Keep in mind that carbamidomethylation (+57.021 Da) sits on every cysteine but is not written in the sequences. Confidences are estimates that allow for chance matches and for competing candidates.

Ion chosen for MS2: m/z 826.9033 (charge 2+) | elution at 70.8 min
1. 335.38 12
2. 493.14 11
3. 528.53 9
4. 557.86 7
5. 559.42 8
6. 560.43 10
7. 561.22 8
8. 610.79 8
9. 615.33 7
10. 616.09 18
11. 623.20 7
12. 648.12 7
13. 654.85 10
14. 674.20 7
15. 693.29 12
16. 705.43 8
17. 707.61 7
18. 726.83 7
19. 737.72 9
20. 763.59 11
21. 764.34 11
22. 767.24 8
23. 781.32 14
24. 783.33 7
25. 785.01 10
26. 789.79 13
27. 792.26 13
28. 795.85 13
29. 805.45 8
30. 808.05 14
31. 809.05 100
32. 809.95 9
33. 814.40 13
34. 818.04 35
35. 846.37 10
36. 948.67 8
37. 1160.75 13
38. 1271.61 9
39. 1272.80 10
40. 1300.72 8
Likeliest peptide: [Formyl]-VVSEDFLQDVSASTK
Estimated confidence: 0.90
Intensity explained: 22%
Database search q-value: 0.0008
Protein's organism: Homo sapiens
Measured neutral mass: 1651.792 Da
Fragment matches: 818.04 precursor-H2O++, 1160.75 b10+, 335.38 y3+, 763.59 y14++, 493.14 y5+, 1300.72 b12-H2O+, 705.43 b6+, 948.67 y9+, 707.61 y7+

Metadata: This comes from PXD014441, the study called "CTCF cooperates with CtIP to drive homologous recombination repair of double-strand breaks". Sampled organism(s): Homo sapiens. Sample details: strain: HEK293T; material: cells; genotype: transient expression of SFB-tagged CTCF; treatment: gamma-irradiation; dose: 10 Gy; extract: SFB tandem affinity pull-down (streptavidin, S-protein), in-gel trypsin digest. The digest was prepared with trypsin. Acquisition: CID on Orbitrap Fusion Lumos. Fragments were measured at unit resolution, so match them within 0.5 m/z.